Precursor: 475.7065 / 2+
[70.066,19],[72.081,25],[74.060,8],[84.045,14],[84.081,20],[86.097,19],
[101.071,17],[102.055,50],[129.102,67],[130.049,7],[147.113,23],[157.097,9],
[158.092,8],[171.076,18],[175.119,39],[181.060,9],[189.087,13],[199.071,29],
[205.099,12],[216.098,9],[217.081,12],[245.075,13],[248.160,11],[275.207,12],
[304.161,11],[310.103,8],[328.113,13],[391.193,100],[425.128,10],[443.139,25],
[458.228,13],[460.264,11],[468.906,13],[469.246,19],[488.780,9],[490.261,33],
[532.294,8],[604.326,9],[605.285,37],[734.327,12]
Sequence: ESEDVSER
Confidence in the match: 99%
Modified residues: none | Formula: C36H59N11O19 | Calculated monoisotopic mass: 949.3989 Da | Mass error: -0.4 ppm | Matched intensity: 55% | Cleavages seen: 6 of 7 | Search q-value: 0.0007 | From protein: A-kinase anchoring protein 12 (AKAP12, A0A3Q1MSB2) | Position in protein: 97-104 | Observed mass: 949.398 Da | Stretches of unproven order: E1-S2
Peak identities:
[70.066,19] (?),[72.081,25] (Imm-V),[74.060,8] (?),[84.045,14] (Imm-E-H2O),[84.081,20] (?),[86.097,19] (?),
[101.071,17] (?),[102.055,50] (a1),[129.102,67] (?),[130.049,7] (?),[147.113,23] (?),[157.097,9] (?),
[158.092,8] (y1-NH3),[171.076,18] (?),[175.119,39] (y1),[181.060,9] (?),[189.087,13] (a2),[199.071,29] (b2-H2O),
[205.099,12] (?),[216.098,9] (?),[217.081,12] (b2),[245.075,13] (internal ED),[248.160,11] (?),[275.207,12] (?),
[304.161,11] (y2),[310.103,8] (?),[328.113,13] (b3-H2O),[391.193,100] (y3),[425.128,10] (?),[443.139,25] (b4-H2O),
[458.228,13] (?),[460.264,11] (?),[468.906,13] (?),[469.246,19] (?),[488.780,9] (?),[490.261,33] (y4),
[532.294,8] (?),[604.326,9] (?),[605.285,37] (y5),[734.327,12] (y6)

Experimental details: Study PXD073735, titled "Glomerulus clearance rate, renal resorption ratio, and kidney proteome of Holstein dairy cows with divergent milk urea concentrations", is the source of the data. The sample analysed here came from Bos taurus. Sample details: strain: German Holstein; material: kidney cortex and medulla; medium: total mixed ration, 15% crude protein. Proteolytic enzyme: trypsin. Tandem mass spectra were obtained on Q Exactive HF.